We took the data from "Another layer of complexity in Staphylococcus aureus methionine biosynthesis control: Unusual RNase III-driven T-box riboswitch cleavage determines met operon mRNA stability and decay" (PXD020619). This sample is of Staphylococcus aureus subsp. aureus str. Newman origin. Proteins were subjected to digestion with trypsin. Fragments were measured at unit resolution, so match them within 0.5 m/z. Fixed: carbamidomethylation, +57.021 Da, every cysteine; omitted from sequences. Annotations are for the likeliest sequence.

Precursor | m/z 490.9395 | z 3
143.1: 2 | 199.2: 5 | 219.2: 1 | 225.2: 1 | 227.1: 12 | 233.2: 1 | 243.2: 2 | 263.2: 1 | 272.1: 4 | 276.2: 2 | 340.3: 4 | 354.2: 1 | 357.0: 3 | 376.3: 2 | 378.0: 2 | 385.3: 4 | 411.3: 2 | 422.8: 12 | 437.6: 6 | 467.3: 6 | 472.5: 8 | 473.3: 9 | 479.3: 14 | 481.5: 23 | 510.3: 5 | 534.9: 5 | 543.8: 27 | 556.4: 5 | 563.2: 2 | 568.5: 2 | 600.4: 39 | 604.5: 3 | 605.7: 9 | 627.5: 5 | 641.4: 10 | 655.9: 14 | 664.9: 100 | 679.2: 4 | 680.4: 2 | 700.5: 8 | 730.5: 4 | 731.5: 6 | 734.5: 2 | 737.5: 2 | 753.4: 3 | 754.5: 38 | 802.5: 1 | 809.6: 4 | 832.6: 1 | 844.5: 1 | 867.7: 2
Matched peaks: b3 = 272.1, y2 = 276.2, b4 = 385.3, y7 2+ = 422.8, y8 2+ = 479.3, y9 2+ = 543.8, y10 2+ = 600.4, b6 = 627.5, y11-H2O 2+ = 655.9, y11 2+ = 664.9, y12 2+ = 700.5, y7 = 844.5
Likeliest peptide: AAELELPLTKEEK (prob. 99%)
Molecular formula: C65H111N15O23 | Monoisotopic mass: 1469.7977 Da | Mass error: -0.7 ppm | Backbone bonds with an ion: 7 of 12 | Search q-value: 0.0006 | Precursor neutral mass: 1469.797 Da